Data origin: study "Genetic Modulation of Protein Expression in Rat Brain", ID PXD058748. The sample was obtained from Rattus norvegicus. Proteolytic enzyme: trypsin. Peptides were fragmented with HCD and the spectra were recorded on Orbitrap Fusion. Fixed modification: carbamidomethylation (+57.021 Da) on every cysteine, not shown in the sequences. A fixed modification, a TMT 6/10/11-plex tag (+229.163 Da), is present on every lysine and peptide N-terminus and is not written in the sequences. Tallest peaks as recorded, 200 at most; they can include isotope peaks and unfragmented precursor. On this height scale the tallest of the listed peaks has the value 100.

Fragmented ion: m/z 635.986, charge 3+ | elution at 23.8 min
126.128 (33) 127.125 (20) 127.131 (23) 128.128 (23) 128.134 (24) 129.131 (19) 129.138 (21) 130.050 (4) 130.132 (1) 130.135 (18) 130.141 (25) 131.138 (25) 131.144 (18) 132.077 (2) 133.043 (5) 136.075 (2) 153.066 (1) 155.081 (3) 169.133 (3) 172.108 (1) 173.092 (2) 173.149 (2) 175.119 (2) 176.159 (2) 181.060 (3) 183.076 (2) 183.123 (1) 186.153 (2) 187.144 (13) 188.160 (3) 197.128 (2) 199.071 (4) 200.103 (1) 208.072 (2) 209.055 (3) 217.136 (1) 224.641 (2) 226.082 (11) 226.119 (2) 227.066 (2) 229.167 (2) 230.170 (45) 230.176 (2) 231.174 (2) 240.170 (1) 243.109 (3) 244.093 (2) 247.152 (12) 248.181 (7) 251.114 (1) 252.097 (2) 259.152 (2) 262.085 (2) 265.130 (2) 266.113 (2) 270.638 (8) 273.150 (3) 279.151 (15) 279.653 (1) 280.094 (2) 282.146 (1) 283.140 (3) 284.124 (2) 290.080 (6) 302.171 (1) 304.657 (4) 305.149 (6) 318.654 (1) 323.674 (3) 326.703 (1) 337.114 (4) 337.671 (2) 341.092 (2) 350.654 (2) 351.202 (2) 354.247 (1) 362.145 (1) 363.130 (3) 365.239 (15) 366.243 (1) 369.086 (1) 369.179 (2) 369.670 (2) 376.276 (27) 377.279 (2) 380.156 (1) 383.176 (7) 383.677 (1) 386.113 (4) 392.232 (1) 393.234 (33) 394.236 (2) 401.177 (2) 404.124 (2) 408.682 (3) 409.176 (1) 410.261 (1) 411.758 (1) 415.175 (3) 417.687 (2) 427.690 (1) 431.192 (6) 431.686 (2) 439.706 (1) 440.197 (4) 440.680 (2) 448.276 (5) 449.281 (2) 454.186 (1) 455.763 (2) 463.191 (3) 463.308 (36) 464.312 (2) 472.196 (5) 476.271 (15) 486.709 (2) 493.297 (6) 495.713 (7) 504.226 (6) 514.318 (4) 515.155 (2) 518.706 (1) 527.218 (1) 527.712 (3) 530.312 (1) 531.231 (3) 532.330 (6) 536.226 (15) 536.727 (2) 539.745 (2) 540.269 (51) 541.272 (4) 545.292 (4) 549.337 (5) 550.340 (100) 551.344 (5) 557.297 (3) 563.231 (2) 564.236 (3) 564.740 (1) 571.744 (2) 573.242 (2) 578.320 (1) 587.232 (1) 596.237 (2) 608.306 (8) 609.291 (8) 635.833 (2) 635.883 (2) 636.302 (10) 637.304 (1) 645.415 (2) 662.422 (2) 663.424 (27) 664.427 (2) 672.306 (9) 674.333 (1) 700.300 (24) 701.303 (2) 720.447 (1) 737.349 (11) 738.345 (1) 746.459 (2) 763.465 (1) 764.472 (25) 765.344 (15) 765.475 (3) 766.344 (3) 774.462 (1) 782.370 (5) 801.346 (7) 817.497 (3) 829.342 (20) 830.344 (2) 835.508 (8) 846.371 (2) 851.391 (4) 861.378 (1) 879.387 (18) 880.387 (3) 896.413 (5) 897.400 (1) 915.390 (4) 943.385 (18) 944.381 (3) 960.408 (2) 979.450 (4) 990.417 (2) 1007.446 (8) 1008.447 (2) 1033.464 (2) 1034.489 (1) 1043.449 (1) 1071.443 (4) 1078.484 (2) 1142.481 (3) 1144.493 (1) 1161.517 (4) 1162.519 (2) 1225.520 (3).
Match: YM[Oxidation]CENQATISSK [confident]
Formula: C74[13C]8H134N18[15N]2O27S2
Calculated mass: 1904.9378 Da
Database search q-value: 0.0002
Organism: Rattus norvegicus
Stretches of unproven order: none
Annotated peaks: tag reporter 126.128 | tag reporter 127.125 | tag reporter 127.131 | tag reporter 128.128 | tag reporter 128.134 | tag reporter 129.131 | tag reporter 129.138 | tag reporter 130.132 | tag reporter 130.135 | tag reporter 130.141 | tag reporter 131.138 | tag reporter 131.144 | Imm-C(cam) 133.043 | Imm-Y 136.075 | int AT-H2O 155.081 | int QA-CO 172.108 | int AT 173.092 | int QA 200.103 | int EN-H2O 226.082 | tag ion 230.170 | tag ion 13C 231.174 | int NQ 243.109 | int EN 244.093 | int CE-CO 262.085 | int CE 290.080 | int TIS 302.171 | a1 365.239 | a1 13C 366.243 | y1 376.276 | y1 13C 377.279 | int CEN-H2O 386.113 | b1 393.234 | b1 13C 394.236 | int CEN 404.124 | y2 463.308 | y2 13C 464.312 | b2-CH4SO 476.271 | y3-H2O 532.330 | b2 540.269 | b2 13C 541.272 | y3 550.340 | y3 13C 551.344 | b3-CH4SO 636.302 | b3-CH4SO 13C 637.304 | y4-H2O 645.415 | y4 663.424 | y4 13C 664.427 | a3 672.306 | b3 700.300 | b3 13C 701.303 | y5-H2O 746.459 | y5 764.472 | b4-CH4SO 765.344 | y5 13C 765.475 | b4-CH4SO 13C 766.344 | a4 801.346 | y6-H2O 817.497 | b4 829.342 | b4 13C 830.344 | y6 835.508 | b5-CH4SO 879.387 | b5-CH4SO 13C 880.387 | a5 915.390 | b5 943.385 | b5 13C 944.381 | b6-CH4SO 1007.446 | b6-CH4SO 13C 1008.447 | a6 1043.449 | b6 1071.443 | b7-CH4SO 1078.484 | b7 1142.481 | b8-H2O 1225.520